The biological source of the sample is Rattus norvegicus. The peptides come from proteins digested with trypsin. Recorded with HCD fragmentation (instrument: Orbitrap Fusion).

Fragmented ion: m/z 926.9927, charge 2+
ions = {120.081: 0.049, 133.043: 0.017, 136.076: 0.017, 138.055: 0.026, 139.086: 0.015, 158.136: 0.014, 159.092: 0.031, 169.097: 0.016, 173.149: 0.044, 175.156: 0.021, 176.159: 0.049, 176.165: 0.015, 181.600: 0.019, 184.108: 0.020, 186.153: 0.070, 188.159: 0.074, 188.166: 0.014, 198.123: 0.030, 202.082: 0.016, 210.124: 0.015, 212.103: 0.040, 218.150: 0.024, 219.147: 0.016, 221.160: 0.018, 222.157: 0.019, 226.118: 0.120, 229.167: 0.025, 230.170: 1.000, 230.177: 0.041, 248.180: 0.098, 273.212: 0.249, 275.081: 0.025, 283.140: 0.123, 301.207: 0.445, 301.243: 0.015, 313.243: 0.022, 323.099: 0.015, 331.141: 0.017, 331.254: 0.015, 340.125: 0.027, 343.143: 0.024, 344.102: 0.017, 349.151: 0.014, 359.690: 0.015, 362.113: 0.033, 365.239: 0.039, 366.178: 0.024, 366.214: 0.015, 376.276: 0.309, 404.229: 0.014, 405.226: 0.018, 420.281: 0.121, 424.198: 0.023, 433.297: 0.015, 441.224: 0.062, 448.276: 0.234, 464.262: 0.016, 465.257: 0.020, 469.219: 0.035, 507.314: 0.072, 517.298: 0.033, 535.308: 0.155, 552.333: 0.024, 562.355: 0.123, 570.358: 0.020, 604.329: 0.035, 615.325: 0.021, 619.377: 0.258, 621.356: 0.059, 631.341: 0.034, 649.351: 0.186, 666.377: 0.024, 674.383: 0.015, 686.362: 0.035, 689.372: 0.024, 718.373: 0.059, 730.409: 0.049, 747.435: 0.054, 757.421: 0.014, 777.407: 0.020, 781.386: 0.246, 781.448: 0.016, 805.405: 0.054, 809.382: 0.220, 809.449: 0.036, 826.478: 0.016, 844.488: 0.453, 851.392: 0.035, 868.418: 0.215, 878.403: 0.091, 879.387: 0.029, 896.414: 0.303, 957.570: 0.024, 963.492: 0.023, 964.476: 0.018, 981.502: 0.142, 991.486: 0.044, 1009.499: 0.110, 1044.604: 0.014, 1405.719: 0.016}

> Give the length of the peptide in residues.
The peptide is 12 residues long.

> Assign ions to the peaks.
376.276 y1
562.355 y2
619.377 y3
747.435 y4
844.488 y5
957.570 y6
1044.604 y7
1405.719 y10
301.207 b1
448.276 b2
535.308 b3
649.351 b4
809.382 b5
896.414 b6
1009.499 b7
730.409 y4-NH3
517.298 b3-H2O
631.341 b4-H2O
878.403 b6-H2O
879.387 b6-NH3
991.486 b7-H2O
273.212 a1
420.281 a2
507.314 a3
621.356 a4
781.386 a5
868.418 a6
981.502 a7
198.123 PQ-CO internal
202.082 SN internal
226.118 PQ internal
275.081 NC(+57.02) internal
283.140 PQG internal
331.141 FSN-H2O internal
344.102 SNC(+57.02)-H2O internal
349.151 FSN internal
362.113 SNC(+57.02) internal
469.219 PQGW internal
120.081 imm F
133.043 imm C(cam)
159.092 imm W
230.170 cleaved tag

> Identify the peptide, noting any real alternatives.
(+229.16)-AFSNC(+57.02)SLPQGWK(+229.16) (99%)

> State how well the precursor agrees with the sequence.
Theory gives m/z 926.9926; the error is then +0.1 ppm.

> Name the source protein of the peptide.
Aspartate beta-hydroxylase domain-containing protein 2 (Asphd2, Q5HZW3), residues 182 to 193.